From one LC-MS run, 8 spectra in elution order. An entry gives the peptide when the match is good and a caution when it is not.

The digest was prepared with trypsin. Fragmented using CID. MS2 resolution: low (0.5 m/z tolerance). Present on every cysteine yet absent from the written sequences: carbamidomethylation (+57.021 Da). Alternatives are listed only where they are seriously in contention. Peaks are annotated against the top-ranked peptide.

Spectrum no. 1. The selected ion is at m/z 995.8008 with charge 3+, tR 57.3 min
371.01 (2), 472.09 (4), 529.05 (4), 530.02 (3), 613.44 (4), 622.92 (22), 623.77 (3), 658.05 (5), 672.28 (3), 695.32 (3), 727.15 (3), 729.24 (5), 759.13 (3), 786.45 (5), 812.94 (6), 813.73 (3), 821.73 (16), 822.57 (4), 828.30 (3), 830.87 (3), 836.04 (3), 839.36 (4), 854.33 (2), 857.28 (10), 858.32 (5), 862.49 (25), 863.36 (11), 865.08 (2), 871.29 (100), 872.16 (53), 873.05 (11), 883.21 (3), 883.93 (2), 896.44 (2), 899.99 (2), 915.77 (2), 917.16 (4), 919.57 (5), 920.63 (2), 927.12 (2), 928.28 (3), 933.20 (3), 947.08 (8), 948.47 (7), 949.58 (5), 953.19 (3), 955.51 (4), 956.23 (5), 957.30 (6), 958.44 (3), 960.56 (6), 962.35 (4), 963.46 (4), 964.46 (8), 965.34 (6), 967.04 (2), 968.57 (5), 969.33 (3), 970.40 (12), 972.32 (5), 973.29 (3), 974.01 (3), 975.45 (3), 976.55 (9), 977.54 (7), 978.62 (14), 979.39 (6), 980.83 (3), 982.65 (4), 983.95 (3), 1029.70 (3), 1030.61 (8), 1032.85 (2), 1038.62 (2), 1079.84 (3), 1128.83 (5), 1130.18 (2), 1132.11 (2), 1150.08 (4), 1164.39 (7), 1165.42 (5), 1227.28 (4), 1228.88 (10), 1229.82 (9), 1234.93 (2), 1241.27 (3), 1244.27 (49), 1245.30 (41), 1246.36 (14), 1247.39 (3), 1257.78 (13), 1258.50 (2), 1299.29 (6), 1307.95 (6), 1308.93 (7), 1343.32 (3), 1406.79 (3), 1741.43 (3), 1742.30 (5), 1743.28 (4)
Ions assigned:
729.24 y7
1244.27 y12
622.92 y12^2
786.45 b14^2
821.73 b15^2 +A
871.29 b16^2 +V
948.47 b18^2 +PG
1228.88 b23^2
1257.78 b24^2 +G
862.49 b16-H2O^2
1245.30 y12+i
Matches: {"GAM[Oxidation]DPSNYYAHGYQAVPGYVVAEGTPVR": "85%", "something unlisted": "15%"}
Theoretical neutral mass: 2984.3763 Da
Matched intensity: 40%
Bonds covered: 7 of 27
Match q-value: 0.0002
Precursor neutral mass: 2984.381 Da
Order not fixed by the main ion series: G1-Q14, P17-G18, Y19-V21, A22-E23, T25-R28

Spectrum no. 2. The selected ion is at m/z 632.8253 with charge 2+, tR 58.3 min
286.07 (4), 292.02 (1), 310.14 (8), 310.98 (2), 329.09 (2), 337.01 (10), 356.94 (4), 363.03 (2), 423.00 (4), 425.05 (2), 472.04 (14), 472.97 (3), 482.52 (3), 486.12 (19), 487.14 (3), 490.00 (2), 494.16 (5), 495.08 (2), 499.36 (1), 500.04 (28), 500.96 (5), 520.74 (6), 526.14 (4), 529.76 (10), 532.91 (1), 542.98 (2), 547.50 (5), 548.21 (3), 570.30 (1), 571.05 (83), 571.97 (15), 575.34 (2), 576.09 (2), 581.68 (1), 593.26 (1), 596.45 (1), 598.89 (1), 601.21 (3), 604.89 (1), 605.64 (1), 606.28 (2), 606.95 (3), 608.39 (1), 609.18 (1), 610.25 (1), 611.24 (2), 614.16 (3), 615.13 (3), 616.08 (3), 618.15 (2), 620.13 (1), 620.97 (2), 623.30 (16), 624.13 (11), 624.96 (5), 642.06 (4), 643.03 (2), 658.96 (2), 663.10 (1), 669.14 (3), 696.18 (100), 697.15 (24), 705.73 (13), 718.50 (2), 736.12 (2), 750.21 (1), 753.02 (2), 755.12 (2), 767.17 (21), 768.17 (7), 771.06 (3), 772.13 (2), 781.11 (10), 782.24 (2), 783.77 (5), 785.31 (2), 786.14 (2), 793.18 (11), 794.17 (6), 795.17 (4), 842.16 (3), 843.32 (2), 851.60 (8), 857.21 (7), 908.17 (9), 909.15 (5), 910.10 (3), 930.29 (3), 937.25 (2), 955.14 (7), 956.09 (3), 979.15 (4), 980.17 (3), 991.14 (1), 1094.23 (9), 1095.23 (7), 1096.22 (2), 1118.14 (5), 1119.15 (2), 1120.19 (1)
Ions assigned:
310.14 y2 +YK
423.00 y3 +L
494.16 y4 +A
623.30 y5 +E
793.18 y7 +GL
908.17 y8 +D
979.15 y9 +A
1094.23 y10 +D
286.07 b3 +GID
356.94 b4 +A
472.04 b5 +D
642.06 b7 +GL
771.06 b8 +E
842.16 b9 +A
955.14 b10 +L
329.09 a4
472.97 b5+i
495.08 y4+i
643.03 b7+i
772.13 b8+i
794.17 y7+i
909.15 y8+i
956.09 b10+i
980.17 y9+i
1095.23 y10+i
Matches: {"GIDADGLEALYK": "99%"}
Theoretical neutral mass: 1263.6347 Da
Matched intensity: 22%
Bonds covered: 8 of 11
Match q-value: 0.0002
Precursor neutral mass: 1263.636 Da
Order not fixed by the main ion series: G1-I2, G6-L7, Y11-K12

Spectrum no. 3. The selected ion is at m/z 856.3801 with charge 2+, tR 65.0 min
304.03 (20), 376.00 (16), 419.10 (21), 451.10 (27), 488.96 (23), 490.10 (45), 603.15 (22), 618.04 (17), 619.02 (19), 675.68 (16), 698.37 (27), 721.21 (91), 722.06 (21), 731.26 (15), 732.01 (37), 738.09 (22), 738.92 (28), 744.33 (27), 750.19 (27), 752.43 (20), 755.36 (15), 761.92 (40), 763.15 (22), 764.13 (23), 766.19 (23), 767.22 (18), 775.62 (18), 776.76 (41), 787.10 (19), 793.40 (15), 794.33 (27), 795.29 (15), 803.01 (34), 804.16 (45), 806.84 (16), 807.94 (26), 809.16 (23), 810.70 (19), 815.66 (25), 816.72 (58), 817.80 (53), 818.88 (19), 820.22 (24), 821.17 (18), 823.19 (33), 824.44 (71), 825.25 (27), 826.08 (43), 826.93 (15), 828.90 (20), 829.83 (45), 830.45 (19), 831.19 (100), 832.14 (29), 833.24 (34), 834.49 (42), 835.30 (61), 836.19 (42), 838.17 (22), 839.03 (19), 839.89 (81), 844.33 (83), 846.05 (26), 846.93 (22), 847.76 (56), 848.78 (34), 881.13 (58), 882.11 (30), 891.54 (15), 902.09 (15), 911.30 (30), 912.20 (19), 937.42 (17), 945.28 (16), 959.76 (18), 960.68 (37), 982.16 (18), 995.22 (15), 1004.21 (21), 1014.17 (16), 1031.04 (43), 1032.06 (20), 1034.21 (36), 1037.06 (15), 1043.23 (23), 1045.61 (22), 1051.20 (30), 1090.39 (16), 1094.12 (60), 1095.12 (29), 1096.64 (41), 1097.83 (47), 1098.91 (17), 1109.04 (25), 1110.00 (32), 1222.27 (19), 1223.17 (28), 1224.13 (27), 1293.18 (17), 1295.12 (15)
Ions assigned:
304.03 y2 +ER
419.10 y3 +D
490.10 y4 +A
603.15 y5 +L
766.19 y6 +Y
881.13 y7 +D
1094.12 y10 +GGV
1223.17 y11 +E
376.00 b3 +MED
488.96 b4 +L
618.04 b5 +E
732.01 b7 +GG
831.19 b8 +V
1109.04 b10 +DY
1222.27 b11 +L
1293.18 b12 +A
832.14 b8+i
882.11 y7+i
1095.12 y10+i
1224.13 y11+i
Matches: {"MEDLEGGVDYLADER": "99%"}
Theoretical neutral mass: 1710.7407 Da
Matched intensity: 22%
Bonds covered: 10 of 14
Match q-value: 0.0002
Precursor neutral mass: 1710.746 Da
Order not fixed by the main ion series: M1-D3, E14-R15

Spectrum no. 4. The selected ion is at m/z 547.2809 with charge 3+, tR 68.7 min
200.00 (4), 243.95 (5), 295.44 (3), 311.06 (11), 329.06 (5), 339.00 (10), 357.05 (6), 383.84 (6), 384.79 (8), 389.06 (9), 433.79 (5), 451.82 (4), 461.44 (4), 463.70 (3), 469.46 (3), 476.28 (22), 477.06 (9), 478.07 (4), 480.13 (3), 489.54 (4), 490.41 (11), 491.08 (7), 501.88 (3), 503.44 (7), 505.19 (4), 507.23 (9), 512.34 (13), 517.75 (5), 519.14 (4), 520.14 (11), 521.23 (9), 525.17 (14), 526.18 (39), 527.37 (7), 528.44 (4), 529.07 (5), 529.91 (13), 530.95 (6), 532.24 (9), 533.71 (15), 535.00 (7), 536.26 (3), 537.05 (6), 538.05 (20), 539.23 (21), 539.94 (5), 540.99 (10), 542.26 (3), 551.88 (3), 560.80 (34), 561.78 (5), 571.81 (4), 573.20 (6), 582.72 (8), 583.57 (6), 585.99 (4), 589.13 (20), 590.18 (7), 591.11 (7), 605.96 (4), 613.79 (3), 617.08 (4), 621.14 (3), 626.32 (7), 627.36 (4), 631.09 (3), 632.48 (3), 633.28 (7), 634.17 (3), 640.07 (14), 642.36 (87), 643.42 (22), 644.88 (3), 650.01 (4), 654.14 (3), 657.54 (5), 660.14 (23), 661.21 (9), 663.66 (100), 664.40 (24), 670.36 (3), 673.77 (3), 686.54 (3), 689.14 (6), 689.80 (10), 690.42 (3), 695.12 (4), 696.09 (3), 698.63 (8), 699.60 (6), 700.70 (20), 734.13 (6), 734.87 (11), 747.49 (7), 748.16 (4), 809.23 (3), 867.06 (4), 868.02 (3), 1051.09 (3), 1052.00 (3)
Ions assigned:
389.06 y3 +LEK
476.28 y4 +S
589.13 y5 +L
660.14 y6 +A
525.17 y9^2 +M[Oxidation]EL
560.80 y10^2 +A
642.36 y11^2 +Y
698.63 y12^2 +L
734.87 y13^2 +A
243.95 b3 +GDA
357.05 b4 +L
520.14 b5 +Y
591.11 b6 +A
490.41 b9^2 +M[Oxidation]EL
526.18 b10^2 +A
689.80 y12-H2O^2
339.00 b4-H2O
590.18 y5+i
661.21 y6+i
Matches: {"GDALYAM[Oxidation]ELALSLEK": "99%"}
Theoretical neutral mass: 1638.8175 Da
Matched intensity: 36%
Bonds covered: 9 of 14
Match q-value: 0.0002
Precursor neutral mass: 1638.821 Da
Order not fixed by the main ion series: G1-D2, M7-L9, L13-K15

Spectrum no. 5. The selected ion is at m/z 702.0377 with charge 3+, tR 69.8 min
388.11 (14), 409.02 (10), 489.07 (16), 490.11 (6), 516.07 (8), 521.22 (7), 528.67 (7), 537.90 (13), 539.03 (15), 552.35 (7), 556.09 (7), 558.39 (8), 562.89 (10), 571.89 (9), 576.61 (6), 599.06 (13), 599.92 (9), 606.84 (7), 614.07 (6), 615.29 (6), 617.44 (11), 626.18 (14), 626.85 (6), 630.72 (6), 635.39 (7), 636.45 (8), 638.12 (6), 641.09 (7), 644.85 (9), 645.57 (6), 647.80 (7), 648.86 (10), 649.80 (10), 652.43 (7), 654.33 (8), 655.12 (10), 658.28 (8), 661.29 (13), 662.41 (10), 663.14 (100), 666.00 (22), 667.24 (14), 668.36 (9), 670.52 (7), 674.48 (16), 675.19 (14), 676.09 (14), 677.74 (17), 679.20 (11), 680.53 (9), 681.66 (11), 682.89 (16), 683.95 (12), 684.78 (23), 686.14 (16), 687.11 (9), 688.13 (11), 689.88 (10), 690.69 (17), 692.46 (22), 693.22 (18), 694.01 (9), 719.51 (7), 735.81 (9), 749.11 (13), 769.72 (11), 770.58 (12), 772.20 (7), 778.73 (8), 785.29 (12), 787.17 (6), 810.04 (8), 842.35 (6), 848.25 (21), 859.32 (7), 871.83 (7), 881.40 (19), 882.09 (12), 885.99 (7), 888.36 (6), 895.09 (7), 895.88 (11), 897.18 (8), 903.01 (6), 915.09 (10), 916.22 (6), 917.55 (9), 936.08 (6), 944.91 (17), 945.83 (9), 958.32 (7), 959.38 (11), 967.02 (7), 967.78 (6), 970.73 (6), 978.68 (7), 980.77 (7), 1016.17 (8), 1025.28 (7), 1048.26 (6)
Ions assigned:
409.02 y3 +DM[Oxidation]K
944.91 y18^2
558.39 b6
663.14 b14^2
Matches: {"SQVTAATGAIALIQLQEDM[Oxidation]K": "90%"}
Theoretical neutral mass: 2103.0882 Da
Matched intensity: 12%
Bonds covered: 4 of 19
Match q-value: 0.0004
Precursor neutral mass: 2103.091 Da
Order not fixed by the main ion series: S1-Q2, V3-A6, T7-Q14, L15-E17, D18-K20

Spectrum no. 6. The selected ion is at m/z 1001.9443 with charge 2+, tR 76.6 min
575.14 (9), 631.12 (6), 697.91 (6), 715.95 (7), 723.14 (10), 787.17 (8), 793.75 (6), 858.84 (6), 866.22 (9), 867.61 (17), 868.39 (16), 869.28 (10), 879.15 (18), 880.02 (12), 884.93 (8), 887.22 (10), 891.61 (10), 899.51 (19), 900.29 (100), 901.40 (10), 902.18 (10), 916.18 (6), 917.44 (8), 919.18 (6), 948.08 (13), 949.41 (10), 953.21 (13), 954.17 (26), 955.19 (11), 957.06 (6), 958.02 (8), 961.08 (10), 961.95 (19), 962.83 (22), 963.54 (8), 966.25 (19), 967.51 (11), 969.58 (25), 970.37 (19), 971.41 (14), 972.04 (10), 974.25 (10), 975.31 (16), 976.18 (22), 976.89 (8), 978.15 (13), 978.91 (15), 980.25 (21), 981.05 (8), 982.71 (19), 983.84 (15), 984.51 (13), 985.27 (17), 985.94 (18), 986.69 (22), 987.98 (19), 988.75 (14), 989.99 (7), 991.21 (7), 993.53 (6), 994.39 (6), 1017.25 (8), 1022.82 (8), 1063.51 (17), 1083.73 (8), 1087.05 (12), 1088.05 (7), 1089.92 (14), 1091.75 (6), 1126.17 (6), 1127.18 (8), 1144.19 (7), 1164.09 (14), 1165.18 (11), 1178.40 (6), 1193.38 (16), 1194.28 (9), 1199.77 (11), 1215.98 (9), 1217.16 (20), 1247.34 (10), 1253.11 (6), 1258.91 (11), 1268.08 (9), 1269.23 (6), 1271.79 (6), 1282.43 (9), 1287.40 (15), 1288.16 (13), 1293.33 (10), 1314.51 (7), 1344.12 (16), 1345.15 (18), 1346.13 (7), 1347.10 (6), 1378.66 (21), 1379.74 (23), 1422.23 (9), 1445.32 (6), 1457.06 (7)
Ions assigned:
575.14 y5
1287.40 y11
900.29 y16^2
787.17 b8
Matches: {"GFPDELGAEAM[Oxidation]M[Oxidation]FEALDK": "90%"}
Theoretical neutral mass: 2001.8700 Da
Matched intensity: 11%
Bonds covered: 4 of 17
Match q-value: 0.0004
Precursor neutral mass: 2001.874 Da
Order not fixed by the main ion series: G1-F2, P3-G7, E9-F13, E14-K18

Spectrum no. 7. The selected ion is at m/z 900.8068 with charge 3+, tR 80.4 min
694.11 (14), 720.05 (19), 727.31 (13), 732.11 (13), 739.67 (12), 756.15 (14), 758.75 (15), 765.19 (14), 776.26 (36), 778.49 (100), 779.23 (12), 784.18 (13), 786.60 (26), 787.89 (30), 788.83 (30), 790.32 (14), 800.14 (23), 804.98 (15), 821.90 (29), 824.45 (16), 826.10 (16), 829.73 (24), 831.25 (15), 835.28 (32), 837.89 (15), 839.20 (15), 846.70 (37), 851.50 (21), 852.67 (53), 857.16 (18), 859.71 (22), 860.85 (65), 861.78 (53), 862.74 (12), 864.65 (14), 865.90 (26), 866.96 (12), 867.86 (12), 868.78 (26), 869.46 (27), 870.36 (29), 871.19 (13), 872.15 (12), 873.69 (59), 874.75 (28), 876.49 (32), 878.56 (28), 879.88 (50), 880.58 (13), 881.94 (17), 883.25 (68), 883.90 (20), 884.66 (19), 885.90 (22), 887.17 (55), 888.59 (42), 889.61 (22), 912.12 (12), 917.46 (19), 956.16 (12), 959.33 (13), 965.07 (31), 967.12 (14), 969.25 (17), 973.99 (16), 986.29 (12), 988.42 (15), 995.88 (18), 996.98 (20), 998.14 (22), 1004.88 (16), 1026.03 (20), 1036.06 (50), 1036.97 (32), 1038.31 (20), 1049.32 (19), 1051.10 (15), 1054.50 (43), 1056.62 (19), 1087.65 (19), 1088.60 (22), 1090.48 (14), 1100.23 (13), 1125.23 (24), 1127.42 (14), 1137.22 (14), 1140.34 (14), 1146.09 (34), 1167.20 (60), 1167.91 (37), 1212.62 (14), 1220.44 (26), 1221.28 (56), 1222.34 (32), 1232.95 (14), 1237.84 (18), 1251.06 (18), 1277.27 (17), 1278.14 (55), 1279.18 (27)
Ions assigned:
965.07 y8
1036.06 y9 +A
739.67 y13^2
852.67 y15^2 +EP
959.33 y17^2 +NV
1125.23 b11
776.26 b15^2
1221.28 b23^2
1036.97 y9+i
Matches: {"ILAIIDSGNVEPSELIADM[Oxidation]DSQILK": "90%"}
Theoretical neutral mass: 2699.3939 Da
Matched intensity: 12%
Bonds covered: 8 of 24
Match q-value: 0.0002
Precursor neutral mass: 2699.399 Da
Order not fixed by the main ion series: I1-G8, N9-V10, S13-L15, D18-I23, L24-K25

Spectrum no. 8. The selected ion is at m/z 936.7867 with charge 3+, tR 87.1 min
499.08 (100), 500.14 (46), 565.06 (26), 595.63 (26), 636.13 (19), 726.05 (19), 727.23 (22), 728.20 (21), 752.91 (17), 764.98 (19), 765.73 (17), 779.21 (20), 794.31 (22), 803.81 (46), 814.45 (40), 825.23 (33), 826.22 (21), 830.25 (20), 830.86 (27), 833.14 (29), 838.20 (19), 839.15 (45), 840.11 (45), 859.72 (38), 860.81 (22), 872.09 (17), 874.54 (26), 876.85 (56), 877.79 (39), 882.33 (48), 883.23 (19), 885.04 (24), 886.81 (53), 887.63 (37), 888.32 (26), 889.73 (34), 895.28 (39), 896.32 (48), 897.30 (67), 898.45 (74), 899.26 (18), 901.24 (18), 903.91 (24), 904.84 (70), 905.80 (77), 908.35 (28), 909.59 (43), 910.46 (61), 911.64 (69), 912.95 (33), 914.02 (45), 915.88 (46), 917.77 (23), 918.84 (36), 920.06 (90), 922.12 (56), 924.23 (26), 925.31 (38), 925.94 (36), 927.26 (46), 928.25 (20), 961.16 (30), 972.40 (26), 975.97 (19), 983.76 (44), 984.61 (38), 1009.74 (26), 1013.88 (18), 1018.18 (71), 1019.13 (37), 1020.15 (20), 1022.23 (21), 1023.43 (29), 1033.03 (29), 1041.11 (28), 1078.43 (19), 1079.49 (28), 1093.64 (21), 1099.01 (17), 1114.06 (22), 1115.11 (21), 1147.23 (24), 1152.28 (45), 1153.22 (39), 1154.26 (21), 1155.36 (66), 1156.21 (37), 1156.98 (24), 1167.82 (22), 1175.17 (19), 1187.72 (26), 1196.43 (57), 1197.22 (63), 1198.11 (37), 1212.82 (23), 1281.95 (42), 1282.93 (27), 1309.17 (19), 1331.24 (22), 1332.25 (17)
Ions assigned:
499.08 y5
814.45 y8 +SDL
825.23 y16^2
1041.11 y20^2
1196.43 y23^2 +PVD
803.81 b15^2
896.32 b17^2 +AL
1281.95 b25^2
1099.01 b21^2 or y21^2
Matches: {"TDSIPVDAETMDM[Oxidation]LAALGM[Oxidation]SDLPGVVK": "60%", "TDSIPVDAETM[Oxidation]DMLAALGM[Oxidation]SDLPGVVK": "30%"}
The doubt is over which residue is modified.
Precursor neutral mass: 2807.338 Da